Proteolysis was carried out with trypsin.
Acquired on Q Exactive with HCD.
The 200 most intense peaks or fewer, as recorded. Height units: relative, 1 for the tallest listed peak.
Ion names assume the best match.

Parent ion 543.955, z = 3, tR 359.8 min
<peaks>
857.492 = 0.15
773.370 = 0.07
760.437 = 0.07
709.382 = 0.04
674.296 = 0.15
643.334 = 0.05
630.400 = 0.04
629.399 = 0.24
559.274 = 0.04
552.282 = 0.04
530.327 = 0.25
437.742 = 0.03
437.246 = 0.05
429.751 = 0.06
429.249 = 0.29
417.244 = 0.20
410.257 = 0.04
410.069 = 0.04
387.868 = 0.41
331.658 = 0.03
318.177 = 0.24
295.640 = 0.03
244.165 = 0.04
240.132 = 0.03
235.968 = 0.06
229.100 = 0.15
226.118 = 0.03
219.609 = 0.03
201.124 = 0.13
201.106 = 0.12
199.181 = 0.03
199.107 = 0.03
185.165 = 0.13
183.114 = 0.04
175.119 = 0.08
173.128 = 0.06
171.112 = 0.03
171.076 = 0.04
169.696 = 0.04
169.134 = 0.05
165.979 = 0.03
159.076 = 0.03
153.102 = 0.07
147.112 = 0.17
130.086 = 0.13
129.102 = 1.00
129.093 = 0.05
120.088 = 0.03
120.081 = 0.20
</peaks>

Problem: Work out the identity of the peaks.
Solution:
129.102 → y1-H2O
429.249 → y8++
530.327 → y5
318.177 → y3
629.399 → y6
417.244 → y4
147.112 → y1
857.492 → y8
674.296 → b6
130.086 → y1-NH3
773.370 → b7
760.437 → y7
429.751 → y8++ M+1
559.274 → b5
630.400 → y6 M+1

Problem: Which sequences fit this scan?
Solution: {"VKDTDDVPMVLVGNK": "confident"}

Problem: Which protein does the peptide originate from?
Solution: small monomeric GTPase (TRIADDRAFT_55369, B3RUQ0, Trichoplax adhaerens), residues 103 to 117.

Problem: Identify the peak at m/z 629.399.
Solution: m/z 629.399 = y6; the last 6 residues (VLVGNK), charge 1+.

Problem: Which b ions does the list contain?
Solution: b5, b6 and b7.

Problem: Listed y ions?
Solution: y1, y3, y4, y5, y6, y7 and y8.